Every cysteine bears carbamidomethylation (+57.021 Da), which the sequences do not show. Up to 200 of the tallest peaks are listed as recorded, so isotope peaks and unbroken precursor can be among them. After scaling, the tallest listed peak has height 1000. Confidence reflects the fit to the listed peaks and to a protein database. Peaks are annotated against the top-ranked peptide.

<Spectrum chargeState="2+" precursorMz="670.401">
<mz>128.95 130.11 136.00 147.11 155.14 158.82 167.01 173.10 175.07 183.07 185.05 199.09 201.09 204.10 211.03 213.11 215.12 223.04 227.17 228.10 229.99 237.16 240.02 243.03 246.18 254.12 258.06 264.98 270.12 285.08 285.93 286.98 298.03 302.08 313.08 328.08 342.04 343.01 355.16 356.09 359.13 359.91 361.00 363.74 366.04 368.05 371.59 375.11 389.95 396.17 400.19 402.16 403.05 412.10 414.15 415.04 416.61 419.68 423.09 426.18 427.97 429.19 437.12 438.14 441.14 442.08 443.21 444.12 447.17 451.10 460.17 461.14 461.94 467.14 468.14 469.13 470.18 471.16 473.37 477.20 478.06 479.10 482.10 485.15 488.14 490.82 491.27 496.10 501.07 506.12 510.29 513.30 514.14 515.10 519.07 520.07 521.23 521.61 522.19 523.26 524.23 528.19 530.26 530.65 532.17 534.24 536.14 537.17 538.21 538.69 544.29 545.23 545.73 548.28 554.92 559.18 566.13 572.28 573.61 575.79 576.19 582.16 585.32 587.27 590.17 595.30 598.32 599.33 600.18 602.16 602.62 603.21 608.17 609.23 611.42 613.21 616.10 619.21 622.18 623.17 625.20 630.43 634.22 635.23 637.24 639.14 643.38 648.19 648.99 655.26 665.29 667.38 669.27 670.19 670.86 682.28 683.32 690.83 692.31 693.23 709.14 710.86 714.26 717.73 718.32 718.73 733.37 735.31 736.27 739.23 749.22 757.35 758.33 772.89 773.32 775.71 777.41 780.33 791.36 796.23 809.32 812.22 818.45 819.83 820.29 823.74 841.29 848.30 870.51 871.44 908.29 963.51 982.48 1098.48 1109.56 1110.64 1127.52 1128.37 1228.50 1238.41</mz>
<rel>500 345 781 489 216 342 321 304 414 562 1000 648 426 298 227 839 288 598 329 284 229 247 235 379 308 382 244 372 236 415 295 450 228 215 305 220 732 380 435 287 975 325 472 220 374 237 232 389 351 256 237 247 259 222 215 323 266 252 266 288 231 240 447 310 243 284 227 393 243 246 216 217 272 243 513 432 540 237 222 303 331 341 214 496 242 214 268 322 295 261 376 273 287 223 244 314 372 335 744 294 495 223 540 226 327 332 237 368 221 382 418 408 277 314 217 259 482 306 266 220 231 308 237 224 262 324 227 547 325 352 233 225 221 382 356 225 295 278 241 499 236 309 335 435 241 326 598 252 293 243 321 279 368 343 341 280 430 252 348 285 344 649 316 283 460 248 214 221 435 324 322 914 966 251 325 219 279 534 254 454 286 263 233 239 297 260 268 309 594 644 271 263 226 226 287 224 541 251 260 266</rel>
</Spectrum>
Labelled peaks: y1 +K at 147.11; y2 +V at 246.18; y3 +I at 359.13; y6 +GNI at 643.38; y7 +N at 757.35; y8 +L at 870.51; y10 +EQ at 1127.52; b2 +LV at 213.11; b3 +E at 342.04; b4 +Q at 470.18; y10-18 at 1109.56; a2 at 185.05; y10-18+i at 1110.64; y10+i at 1128.37
Top candidate: LVEQLNGNIIVK
Assignment confidence: 99%
Runners-up: nothing close
Mods: none | Formula: C60H106N16O18 | Calculated mass: 1338.7871 Da | Share of listed intensity explained: 12% | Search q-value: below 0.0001 | Protein's organism: Trichodesmium erythraeum | Observed mass: 1338.787 Da | Stretches of unproven order: L1-V2, G7-I9

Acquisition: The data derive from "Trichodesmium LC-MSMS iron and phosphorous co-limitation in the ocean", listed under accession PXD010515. Sample origin: Trichodesmium erythraeum IMS101. Sample details: strain: IMS101. The protease here was trypsin. Tandem mass spectra were obtained on Orbitrap Fusion. Expect fragment mass errors of up to 0.5 m/z.